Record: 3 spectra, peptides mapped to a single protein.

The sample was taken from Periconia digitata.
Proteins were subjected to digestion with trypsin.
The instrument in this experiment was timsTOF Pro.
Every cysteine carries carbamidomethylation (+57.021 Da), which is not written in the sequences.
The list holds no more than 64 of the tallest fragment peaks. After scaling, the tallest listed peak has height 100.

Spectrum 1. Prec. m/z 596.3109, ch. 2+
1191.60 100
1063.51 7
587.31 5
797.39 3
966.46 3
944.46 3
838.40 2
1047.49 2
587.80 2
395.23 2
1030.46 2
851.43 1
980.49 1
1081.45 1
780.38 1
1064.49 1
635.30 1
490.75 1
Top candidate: KPQWEQFTK 99%
Fragment ions: 395.23: y3; 838.40: y6; 966.46: y7; 1063.51: y8; 797.39: b6; 944.46: b7; 635.30: y5-NH3; 587.31: p-H2O 2+; 587.80: p-NH3 2+; 1191.60: p

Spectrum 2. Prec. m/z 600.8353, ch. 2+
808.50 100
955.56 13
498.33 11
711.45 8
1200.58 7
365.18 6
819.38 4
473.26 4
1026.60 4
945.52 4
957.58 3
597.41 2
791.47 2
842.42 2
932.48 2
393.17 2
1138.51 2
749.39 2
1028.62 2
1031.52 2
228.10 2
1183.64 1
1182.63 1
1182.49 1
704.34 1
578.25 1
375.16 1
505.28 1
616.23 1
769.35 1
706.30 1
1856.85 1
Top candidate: SSAFPNVPILR 99%
Fragment ions: 498.33: y4; 597.41: y5; 711.45: y6; 808.50: y7; 955.56: y8; 1026.60: y9; 393.17: b4; 791.47: y7-NH3; 228.10: b3-H2O; 375.16: b4-H2O; 365.18: a4

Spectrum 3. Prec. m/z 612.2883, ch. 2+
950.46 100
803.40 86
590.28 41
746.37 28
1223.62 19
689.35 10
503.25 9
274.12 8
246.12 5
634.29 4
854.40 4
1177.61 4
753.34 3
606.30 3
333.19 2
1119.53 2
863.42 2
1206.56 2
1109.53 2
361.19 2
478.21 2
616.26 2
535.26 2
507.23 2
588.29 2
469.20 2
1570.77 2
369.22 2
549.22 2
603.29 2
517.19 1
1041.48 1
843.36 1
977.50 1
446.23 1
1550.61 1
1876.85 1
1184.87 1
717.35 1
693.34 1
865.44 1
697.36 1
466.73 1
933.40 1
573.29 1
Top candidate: SWFGGVSGGDVR 99%
Fragment ions: 446.23: y4; 503.25: y5; 590.28: y6; 689.35: y7; 746.37: y8; 803.40: y9; 950.46: y10; 274.12: b2; 478.21: b4; 634.29: b6; 466.73: y10-H2O 2+; 246.12: a2; 606.30: a6; 603.29: p-H2O 2+; 361.19: internal-FGGV

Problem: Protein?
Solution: CENP-V/GFA domain-containing protein (PDIGIT_LOCUS9415, A0A9W4XLF9).

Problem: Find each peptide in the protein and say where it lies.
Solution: SSAFPNVPILR (122-132), KPQWEQFTK (147-155), SWFGGVSGGDVR (159-170).

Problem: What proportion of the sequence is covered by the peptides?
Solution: Sequence coverage is 17% (32 of 184 residues).